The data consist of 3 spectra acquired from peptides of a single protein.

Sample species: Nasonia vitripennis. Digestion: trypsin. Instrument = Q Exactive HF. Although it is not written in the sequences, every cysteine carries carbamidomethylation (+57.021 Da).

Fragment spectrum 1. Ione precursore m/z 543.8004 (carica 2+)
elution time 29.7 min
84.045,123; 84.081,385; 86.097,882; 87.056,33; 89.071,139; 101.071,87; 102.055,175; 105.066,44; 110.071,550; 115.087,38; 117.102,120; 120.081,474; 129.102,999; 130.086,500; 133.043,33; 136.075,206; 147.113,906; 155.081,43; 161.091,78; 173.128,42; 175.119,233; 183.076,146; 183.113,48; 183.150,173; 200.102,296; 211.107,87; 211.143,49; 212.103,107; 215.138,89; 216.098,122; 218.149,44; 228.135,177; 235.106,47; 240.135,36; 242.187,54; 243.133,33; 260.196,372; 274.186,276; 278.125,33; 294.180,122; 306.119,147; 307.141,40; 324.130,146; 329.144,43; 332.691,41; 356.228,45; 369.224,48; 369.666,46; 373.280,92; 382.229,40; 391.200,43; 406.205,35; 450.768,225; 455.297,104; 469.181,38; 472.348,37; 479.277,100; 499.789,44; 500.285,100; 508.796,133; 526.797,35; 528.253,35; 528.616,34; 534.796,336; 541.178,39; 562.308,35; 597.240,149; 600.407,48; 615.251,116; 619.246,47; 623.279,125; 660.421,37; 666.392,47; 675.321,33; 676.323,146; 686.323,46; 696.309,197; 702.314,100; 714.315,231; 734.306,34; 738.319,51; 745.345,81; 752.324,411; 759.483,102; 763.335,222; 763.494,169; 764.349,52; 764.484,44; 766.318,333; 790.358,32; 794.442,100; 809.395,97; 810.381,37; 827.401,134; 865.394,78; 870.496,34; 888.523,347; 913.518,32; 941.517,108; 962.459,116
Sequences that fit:
1. EGHYQVILK | confident, 99%
What each peak is: 84.045 -> imm(E-H2O); 84.081 -> imm(K-NH3); 86.097 -> imm(L/I); 101.071 -> imm(Q); 102.055 -> a1; 110.071 -> imm(H); 129.102 -> y1-H2O; 130.086 -> y1-NH3; 136.075 -> imm(Y); 147.113 -> y1; 242.187 -> y2-H2O; 260.196 -> y2; 306.119 -> b3-H2O; 324.130 -> b3; 373.280 -> y3; 391.200 -> int YQV; 450.768 -> y7++; 469.181 -> b4-H2O; 472.348 -> y4; 479.277 -> y8++; 528.253 -> int HYQV; 534.796 -> precursor-H2O++; 597.240 -> b5-H2O; 600.407 -> y5; 615.251 -> b5; 686.323 -> a6; 696.309 -> b6-H2O; 714.315 -> b6; 809.395 -> b7-H2O; 810.381 -> b7-NH3; 827.401 -> b7
Further peaks fit a co-eluting peptide: AQEVRPLFK/2 at m/z 544.32, with 200.102 -> b2; 294.180 -> y2; 329.144 -> b3; 660.421 -> y5; 759.483 -> y6; 888.523 -> y7; 941.517 -> b8

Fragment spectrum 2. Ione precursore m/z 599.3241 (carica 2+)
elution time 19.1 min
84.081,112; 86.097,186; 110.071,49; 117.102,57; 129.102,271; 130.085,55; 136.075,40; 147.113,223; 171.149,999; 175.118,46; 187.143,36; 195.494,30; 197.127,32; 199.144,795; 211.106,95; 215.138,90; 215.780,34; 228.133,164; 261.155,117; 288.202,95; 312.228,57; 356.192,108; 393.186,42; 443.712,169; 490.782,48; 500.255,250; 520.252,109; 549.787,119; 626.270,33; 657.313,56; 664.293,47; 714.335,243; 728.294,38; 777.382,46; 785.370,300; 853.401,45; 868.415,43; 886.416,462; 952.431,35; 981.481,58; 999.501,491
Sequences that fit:
1. VVLTAGHCVNK | confident, 99%
What each peak is: 84.081 -> imm(K-NH3); 86.097 -> imm(L/I); 110.071 -> imm(H); 129.102 -> y1-H2O; 130.085 -> y1-NH3; 147.113 -> y1; 171.149 -> a2; 187.143 -> int LT-CO; 197.127 -> int LT-H2O; 199.144 -> b2; 215.138 -> int LT; 261.155 -> y2; 312.228 -> b3; 393.186 -> y7++; 443.712 -> y8++; 500.255 -> y9++; 520.252 -> y4; 549.787 -> y10++; 657.313 -> y5; 714.335 -> y6; 785.370 -> y7; 868.415 -> y8-H2O; 886.416 -> y8; 999.501 -> y9

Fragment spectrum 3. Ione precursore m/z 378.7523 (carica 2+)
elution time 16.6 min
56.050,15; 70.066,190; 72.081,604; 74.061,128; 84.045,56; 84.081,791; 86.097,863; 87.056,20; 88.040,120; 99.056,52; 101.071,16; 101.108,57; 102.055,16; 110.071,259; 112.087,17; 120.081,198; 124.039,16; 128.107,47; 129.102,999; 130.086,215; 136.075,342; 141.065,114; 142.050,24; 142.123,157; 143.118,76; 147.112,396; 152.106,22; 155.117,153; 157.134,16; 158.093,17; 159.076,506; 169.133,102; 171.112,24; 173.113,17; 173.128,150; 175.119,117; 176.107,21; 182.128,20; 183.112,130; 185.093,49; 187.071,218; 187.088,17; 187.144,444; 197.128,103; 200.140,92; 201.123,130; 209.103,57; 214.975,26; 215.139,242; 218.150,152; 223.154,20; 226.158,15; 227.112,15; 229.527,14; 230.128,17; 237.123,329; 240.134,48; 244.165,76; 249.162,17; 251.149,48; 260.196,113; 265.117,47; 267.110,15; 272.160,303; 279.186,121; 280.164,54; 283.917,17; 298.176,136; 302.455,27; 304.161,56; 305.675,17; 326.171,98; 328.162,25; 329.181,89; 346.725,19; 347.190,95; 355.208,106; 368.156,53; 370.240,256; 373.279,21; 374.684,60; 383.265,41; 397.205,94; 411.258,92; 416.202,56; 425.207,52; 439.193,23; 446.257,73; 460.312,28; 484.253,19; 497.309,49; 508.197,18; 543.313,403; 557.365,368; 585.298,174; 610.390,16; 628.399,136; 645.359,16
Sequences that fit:
1. KAPSILK | confident, 99%
What each peak is: 70.066 -> imm(P); 84.081 -> imm(K-NH3); 86.097 -> imm(L/I); 101.108 -> a1; 129.102 -> y1-H2O; 130.086 -> y1-NH3; 147.112 -> y1; 182.128 -> b2-H2O; 183.112 -> b2-NH3; 200.140 -> b2; 249.162 -> b5++; 260.196 -> y2; 279.186 -> y5++; 280.164 -> b3-NH3; 298.176 -> int PSI; 370.240 -> precursor-NH3++; 373.279 -> y3; 411.258 -> int PSIL; 460.312 -> y4; 497.309 -> b5; 557.365 -> y5; 610.390 -> b6; 628.399 -> y6

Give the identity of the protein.
Phenoloxidase-activating factor 2 (100114842, A0A7M6ULQ6).

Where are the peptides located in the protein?
VVLTAGHCVNK (210-220), KAPSILK (221-227), EGHYQVILK (312-320).

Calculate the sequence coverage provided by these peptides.
The peptides include 27 of the 431 residues of the protein (6%).